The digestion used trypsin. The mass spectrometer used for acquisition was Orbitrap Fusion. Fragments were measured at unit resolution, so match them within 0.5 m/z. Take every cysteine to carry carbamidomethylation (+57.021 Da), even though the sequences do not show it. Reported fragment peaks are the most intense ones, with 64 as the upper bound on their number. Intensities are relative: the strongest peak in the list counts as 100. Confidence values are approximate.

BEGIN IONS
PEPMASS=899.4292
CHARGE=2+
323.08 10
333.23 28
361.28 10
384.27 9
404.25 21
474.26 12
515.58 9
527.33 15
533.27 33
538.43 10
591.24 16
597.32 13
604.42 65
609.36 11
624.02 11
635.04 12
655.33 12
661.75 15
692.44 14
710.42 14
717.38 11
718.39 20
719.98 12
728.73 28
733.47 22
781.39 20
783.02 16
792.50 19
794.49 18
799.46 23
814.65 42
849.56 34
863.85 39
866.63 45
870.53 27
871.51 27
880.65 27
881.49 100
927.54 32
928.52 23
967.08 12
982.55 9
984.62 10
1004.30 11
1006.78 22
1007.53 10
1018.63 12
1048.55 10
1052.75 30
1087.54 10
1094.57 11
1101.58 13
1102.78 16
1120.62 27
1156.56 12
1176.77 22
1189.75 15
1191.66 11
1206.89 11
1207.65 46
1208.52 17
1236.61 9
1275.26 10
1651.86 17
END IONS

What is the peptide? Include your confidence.
AVCM(+15.99)LSNTTSIAEAWK [99%]

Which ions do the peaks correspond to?
333.23: y2+
404.25: y3+
533.27: y4+
604.42: y5+
717.38: y6+
1120.62: y10+
1207.65: y11+
814.65: y14++
863.85: y15++
591.24: b5+
792.50: b7+
1651.86: b15+
1208.52: y11+ isotope

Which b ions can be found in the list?
b5, b7 and b15.

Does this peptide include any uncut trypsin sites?
No.